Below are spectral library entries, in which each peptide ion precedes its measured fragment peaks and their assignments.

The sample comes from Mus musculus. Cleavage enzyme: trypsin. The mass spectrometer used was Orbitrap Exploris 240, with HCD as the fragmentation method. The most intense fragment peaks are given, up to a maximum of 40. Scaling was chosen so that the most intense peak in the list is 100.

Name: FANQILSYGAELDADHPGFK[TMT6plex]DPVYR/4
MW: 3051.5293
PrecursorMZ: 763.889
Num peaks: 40
110.071 14 Imm-H
120.081 47 Imm-F
132.077 12
136.076 31 Imm-Y
173.128 6 internal-LS-CO
175.119 12 y1
191.118 14 a2
199.180 6
201.123 5 internal-LS
219.113 16 b2
221.092 5 internal-YG
223.108 19
226.082 8
230.170 6 intact tag
235.119 4 internal-HP
243.109 24 internal-NQ
258.108 5 internal-GAE
308.124 10 internal-SYG
314.146 7 internal-ANQ
333.156 10 b3
350.182 13
356.193 5 internal-NQI
461.214 10 b4
529.277 6
534.303 100 y4
654.368 40 y9++
706.026 6 y17+++
713.892 6 y10-H2O++
722.898 32 y10++
774.434 22 internal-PGFK[TMT6plex]D
815.931 13 y12++
816.433 15 y12++ 13C
873.443 14 y13++
911.494 9
929.987 12 y14++
994.507 8 b9
1058.537 16 y17++
1140.066 5 y18++
1183.584 7 y19++
1307.731 18 y9
Conf.: 0.99

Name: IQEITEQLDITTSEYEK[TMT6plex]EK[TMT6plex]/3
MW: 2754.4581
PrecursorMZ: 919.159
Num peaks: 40
110.071 14
197.128 15 internal-IT-H2O
215.139 22 internal-IT
225.123 30 b2-NH3
230.170 50 intact tag
231.097 15 internal-TE
232.111 14
240.098 16 internal-QE-H2O
242.150 100 b2
258.108 43 internal-QE
326.171 22
354.166 14 b3-NH3
357.176 14 internal-QLD
359.156 27 internal-TEQ
371.192 93 b3
376.275 36 y1
472.240 13 internal-QEIT
505.318 14 y2
685.881 14 y7++
736.404 18 y8++
736.907 18 y8++ 13C
786.929 40 y9++
787.430 44 y9++ 13C
843.471 36 y10++
843.972 45 y10++ 13C
862.575 16 y3
900.984 41 y11++
901.486 54 y11++ 13C
957.526 28 y12++
958.027 46 y12++ 13C
1013.046 16 y13-NH3++
1021.555 15 y13++
1022.057 25 y13++ 13C
1086.579 18
1136.601 18 y15++
1137.102 35 y15++ 13C
1154.683 17 y5
1370.754 19 y7
1471.804 21 y8
1572.850 28 y9
Conf.: 0.99

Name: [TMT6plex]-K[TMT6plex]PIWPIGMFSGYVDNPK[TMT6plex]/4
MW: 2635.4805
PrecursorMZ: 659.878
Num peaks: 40
110.071 26
120.081 100 Imm-F
136.075 68 Imm-Y
175.119 17
230.170 29 intact tag
237.168 14 y2++
248.180 11
277.162 21
343.254 10
376.275 29 y1
400.275 10
442.277 11
473.328 83 y2
490.318 17
492.325 32 b4++
513.313 30
522.234 10
563.338 13
587.370 14 y3
587.427 17 b1
597.393 22 b6++
603.338 9
603.402 9
614.848 11
625.904 68 b7++
628.340 29
677.427 10
691.424 39 b8++
692.380 14
702.398 19 y4
741.424 18
764.959 12 b9++
771.421 9
827.980 18 b11-H2O++
828.438 30
836.985 19 b11++
864.515 10
888.493 9
983.643 18 b4
1089.556 9
Conf.: 0.99